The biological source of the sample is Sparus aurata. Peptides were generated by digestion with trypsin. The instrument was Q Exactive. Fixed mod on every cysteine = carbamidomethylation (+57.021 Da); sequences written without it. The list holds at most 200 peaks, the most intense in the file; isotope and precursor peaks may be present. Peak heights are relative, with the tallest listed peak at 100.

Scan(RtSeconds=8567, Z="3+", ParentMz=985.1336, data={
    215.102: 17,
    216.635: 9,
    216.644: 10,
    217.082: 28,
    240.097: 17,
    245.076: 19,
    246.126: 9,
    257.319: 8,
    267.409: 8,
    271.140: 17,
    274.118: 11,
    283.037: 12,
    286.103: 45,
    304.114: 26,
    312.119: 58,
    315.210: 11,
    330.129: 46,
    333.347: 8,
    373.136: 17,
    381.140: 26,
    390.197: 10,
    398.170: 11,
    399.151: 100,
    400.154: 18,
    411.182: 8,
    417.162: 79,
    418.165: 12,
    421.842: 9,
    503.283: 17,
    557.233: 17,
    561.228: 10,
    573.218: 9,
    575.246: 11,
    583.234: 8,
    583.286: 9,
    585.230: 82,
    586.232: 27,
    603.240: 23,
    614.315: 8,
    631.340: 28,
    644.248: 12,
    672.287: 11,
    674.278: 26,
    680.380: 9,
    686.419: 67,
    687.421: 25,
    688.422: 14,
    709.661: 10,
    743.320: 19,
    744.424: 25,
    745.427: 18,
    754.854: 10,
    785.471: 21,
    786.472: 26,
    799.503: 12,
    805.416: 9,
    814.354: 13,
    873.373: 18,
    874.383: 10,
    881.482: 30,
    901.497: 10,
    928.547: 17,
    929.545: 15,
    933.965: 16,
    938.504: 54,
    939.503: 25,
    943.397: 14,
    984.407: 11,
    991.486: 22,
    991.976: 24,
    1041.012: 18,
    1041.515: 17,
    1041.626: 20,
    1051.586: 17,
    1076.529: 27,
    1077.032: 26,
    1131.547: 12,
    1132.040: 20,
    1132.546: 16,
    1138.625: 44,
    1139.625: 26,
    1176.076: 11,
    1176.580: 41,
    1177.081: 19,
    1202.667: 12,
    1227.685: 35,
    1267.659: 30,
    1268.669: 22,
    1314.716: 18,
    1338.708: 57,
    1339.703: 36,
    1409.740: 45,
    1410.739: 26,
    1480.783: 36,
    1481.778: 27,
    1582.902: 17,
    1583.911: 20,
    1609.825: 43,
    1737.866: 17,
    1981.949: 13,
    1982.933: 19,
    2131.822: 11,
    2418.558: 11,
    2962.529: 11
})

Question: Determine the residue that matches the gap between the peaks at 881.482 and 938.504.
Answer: It works out to 57.022, which fits glycine (G) (residue mass 57.021).

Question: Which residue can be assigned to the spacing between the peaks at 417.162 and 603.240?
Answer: Taking the difference yields 186.078, in agreement with tryptophan (W), residue mass 186.079.

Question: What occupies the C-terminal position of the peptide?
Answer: Lysine, symbol K.

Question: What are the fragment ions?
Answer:
m/z 390.197: y3 +NEK
m/z 503.283: y4 +L
m/z 631.340: y5 +Q
m/z 744.424: y6 +L
m/z 881.482: y7 +H
m/z 938.504: y8 +G
m/z 1051.586: y9 +I
m/z 1138.625: y10 +S
m/z 1267.659: y11 +E
m/z 1338.708: y12 +A
m/z 1409.740: y13 +A
m/z 1480.783: y14 +A
m/z 1609.825: y15 +E
m/z 805.416: y15²⁺
m/z 1737.866: y16 +Q
m/z 933.965: y17²⁺ +E
m/z 1981.949: y18 +D
m/z 991.486: y18²⁺
m/z 1041.012: y19²⁺ +V
m/z 1076.529: y20²⁺ +A
m/z 1176.076: y22²⁺ +AQ
m/z 215.102: b2 +[Acetyl]-AT
m/z 330.129: b3 +D
m/z 417.162: b4 +S
m/z 603.240: b5 +W
m/z 674.278: b6 +A
m/z 873.373: b8 +QA
m/z 614.315: y5-NH3
m/z 1131.547: y21-H2O²⁺
m/z 1132.040: y21-NH3²⁺
m/z 312.119: b3-H2O
m/z 399.151: b4-H2O
m/z 585.230: b5-H2O
m/z 575.246: a5
m/z 217.082: internal-TD
m/z 245.076: internal-DE
m/z 271.140: internal-AQA
m/z 274.118: internal-SW
m/z 286.103: internal-TDS-H2O
m/z 304.114: internal-TDS
m/z 373.136: internal-DEQ
m/z 400.154: b4-H2O 13C
m/z 418.165: b4 13C
m/z 586.232: b5-H2O 13C
m/z 745.427: y6 13C
m/z 874.383: b8 13C
m/z 939.503: y8 13C
m/z 1041.515: y19²⁺ 13C
m/z 1077.032: y20²⁺ 13C
m/z 1132.546: y21-NH3²⁺ 13C
m/z 1139.625: y10 13C
m/z 1268.669: y11 13C
m/z 1339.703: y12 13C
m/z 1410.739: y13 13C
m/z 1481.778: y14 13C

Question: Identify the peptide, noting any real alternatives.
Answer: [Acetyl]-ATDSWAQAVDEQEAAAESIGHLQLNEK
ID confidence: confident, 99%

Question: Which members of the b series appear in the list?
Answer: b2, b3, b4, b5, b6 and b8.

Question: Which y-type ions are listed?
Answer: y3, y4, y5, y6, y7, y8, y9, y10, y11, y12, y13, y14, y15, y16, y17, y18, y19, y20 and y22.

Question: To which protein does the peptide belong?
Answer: RNA helicase (DDX19B, A0A671WUJ4), residues 2 to 28.

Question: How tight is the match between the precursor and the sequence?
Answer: That is an error of +1.8 ppm, since the calculated m/z is 985.1319.